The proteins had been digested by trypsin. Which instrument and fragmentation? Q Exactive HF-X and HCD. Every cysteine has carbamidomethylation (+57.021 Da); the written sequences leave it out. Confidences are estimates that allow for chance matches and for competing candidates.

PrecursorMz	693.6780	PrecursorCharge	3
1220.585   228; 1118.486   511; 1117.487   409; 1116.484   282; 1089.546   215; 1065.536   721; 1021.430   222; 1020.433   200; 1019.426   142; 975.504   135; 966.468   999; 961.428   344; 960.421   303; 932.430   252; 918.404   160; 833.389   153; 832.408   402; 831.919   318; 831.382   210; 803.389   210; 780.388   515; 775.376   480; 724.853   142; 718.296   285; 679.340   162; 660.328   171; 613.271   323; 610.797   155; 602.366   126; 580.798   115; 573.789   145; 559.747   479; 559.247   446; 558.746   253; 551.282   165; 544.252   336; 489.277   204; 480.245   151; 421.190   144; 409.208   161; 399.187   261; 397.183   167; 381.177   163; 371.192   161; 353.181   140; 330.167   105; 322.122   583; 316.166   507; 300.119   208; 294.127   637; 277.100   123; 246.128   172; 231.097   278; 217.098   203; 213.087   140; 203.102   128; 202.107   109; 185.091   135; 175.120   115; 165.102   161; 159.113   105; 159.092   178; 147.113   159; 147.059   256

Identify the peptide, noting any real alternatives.
ETSVITEVMNNCVLGERK
Confidence in the match: 99%

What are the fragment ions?
y1: 147.11
a2: 203.10
b2-H2O: 213.09
b2: 231.10
b3-H2O: 300.12
internal-TEV: 330.17
b4-H2O: 399.19
y4: 489.28
y5: 602.37
y10++: 610.80
y11++: 660.33
y12++: 724.85
y13++: 775.38
y14++: 831.92
y8: 975.50
y9: 1089.55
y10: 1220.59

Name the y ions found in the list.
y1, y4, y5, y8, y9, y10, y11, y12, y13 and y14.

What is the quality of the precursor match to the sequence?
Theoretical m/z 693.6785; mass error -0.7 ppm.

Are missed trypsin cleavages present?
1 skipped, after R17.